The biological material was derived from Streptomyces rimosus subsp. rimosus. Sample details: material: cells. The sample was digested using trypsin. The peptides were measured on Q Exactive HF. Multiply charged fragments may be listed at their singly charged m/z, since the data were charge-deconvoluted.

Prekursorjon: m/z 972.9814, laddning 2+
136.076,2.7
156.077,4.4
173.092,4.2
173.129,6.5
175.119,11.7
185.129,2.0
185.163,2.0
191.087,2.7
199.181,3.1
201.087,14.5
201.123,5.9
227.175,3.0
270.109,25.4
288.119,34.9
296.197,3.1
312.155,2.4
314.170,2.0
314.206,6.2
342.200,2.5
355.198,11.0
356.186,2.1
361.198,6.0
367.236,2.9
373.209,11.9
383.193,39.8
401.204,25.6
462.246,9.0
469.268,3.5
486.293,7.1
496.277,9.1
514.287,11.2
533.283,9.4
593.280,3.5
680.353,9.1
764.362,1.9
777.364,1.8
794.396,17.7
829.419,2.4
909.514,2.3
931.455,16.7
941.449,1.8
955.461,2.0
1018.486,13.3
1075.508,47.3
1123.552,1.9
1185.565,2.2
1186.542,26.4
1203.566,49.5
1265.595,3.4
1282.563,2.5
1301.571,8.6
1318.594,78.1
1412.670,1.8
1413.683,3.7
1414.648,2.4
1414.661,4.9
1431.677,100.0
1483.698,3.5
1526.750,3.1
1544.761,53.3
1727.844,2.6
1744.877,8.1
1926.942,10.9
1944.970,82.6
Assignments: 173.092 (a2), 173.129 (int. SI-28), 175.119 (y1), 199.181 (int. II-28), 201.087 (b2), 201.123 (int. SI), 227.175 (int. II), 270.109 (b3-18), 288.119 (b3), 296.197 (int. SII-18), 314.206 (int. SII), 342.200 (int. ILD), 361.198 (y2), 373.209 (a4), 383.193 (b4-18), 401.204 (b4), 462.246 (y3), 486.293 (a5), 496.277 (b5-18), 514.287 (b5), 533.283 (y4), 593.280 (y10-18^2), 680.353 (y5), 777.364 (y6-17), 794.396 (y6), 829.419 (y14^2), 931.455 (y7), 1018.486 (y8), 1075.508 (y9), 1185.565 (y10-18), 1186.542 (y10-17), 1203.566 (y10), 1301.571 (y11-17), 1318.594 (y11), 1412.670 (b13), 1414.648 (y12-17), 1431.677 (y12), 1526.750 (y13-18), 1544.761 (y13), 1727.844 (y15-17), 1744.877 (y15)
Top candidate: AESIILDQGSHNFATWR
Estimated probability: 99%
Other possibilities: n/a
PTMs: none | Elemental formula: C86H129N25O27 | Calculated monoisotopic mass: 1943.9490 Da | Share of listed intensity explained: 81% | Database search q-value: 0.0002 | Protein: Esterase (SRIMR7_14750, A0ABY3Z4L6) | Taxon: Streptomyces rimosus | Precursor neutral mass: 1943.948 Da